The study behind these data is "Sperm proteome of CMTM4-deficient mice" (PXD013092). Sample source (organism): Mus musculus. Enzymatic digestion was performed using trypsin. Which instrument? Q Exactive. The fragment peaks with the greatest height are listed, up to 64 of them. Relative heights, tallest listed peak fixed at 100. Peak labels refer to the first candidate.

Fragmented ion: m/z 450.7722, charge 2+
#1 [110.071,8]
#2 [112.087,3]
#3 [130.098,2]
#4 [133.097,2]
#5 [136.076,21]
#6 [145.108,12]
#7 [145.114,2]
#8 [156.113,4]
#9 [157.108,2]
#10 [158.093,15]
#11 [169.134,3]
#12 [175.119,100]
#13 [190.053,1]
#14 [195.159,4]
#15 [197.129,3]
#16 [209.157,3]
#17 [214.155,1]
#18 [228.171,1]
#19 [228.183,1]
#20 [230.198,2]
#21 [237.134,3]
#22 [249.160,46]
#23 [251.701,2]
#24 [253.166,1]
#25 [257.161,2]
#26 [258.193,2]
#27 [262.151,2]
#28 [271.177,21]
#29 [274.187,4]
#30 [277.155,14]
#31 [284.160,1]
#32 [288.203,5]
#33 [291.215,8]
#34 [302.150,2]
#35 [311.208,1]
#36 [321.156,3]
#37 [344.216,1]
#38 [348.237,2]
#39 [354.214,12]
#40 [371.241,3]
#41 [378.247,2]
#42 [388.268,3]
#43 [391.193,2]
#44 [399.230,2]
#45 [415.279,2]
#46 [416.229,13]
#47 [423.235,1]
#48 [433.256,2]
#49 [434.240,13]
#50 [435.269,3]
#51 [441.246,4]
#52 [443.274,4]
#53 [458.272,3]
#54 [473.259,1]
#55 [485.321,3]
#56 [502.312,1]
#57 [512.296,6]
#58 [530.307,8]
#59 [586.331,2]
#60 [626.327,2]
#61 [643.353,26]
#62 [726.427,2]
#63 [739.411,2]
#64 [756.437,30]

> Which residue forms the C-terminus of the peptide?
That is arginine (R).

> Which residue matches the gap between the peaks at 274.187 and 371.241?
The interval measures 97.054 and matches proline (P), residue mass 97.053.

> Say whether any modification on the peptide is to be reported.
Yes, it bears an iTRAQ 4-plex tag on the N-terminus.

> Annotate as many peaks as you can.
ion	m/z
y1	175.119
y6	643.353
y1-NH3	158.093
y3-NH3	354.214
tag ion	145.108
b4	530.307
b4-H2O	512.296
y2	274.187
y4-NH3	441.246
b3	443.274
PV-CO internal	169.134
PV internal	197.129
y3	371.241
y4	458.272
imm R-NH3	112.087
a1	230.198
y1-H2O	157.108
b1	258.193
y2-NH3	257.161
a3	415.279
b6	726.427
y5	586.331
y6-NH3	626.327
SPV internal	284.160
a4	502.312

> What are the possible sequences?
{"[+144.1021]-IGQSPVR": 0.99}

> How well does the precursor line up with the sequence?
Computed m/z 450.7728, giving -1.3 ppm error.

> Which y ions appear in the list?
y1, y2, y3, y4, y5 and y6.

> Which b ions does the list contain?
b1, b3, b4 and b6.

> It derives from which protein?
Lambda-crystallin homolog (Cryl1, Q99KP3), residues 179 to 185.